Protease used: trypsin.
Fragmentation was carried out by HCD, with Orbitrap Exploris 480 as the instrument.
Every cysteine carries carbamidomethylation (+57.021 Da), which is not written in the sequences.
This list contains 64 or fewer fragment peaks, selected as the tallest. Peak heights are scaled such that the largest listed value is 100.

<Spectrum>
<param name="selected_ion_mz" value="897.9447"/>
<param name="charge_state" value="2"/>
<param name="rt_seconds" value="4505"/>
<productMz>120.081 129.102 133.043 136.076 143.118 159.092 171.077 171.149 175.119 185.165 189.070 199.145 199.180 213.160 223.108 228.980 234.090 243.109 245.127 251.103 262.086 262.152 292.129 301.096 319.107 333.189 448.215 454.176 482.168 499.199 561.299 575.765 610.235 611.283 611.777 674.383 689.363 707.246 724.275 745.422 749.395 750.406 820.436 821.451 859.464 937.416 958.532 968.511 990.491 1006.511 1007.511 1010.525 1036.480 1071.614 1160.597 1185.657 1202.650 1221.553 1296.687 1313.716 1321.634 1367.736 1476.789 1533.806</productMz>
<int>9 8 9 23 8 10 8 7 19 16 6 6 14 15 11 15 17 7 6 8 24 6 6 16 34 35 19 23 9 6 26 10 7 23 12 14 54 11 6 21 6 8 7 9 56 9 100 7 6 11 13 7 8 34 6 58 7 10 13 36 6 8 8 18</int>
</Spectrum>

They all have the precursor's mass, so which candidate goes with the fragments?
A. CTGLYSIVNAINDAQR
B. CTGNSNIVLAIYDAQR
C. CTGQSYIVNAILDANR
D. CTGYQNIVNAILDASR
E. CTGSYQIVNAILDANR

Select D (CTGYQNIVNAILDASR).

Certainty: 99%
Matched peaks: {"133.04": "a1", "136.08": "imm Y", "175.12": "y1", "185.17": "int. IV-CO", "213.16": "int. IV", "234.09": "a2", "243.11": "int. QN", "245.13": "y2-NH3", "262.09": "b2", "262.15": "y2", "292.13": "int. YQ", "301.10": "b3-H2O", "319.11": "b3", "333.19": "y3", "448.22": "y4", "454.18": "a4", "482.17": "b4", "561.30": "y5", "610.24": "b5", "674.38": "y6", "707.25": "b6-NH3", "724.28": "b6", "745.42": "y7", "859.46": "y8", "958.53": "y9", "1071.61": "y10", "1185.66": "y11", "1296.69": "y12-NH3", "1313.72": "y12", "1476.79": "y13", "1533.81": "y14"}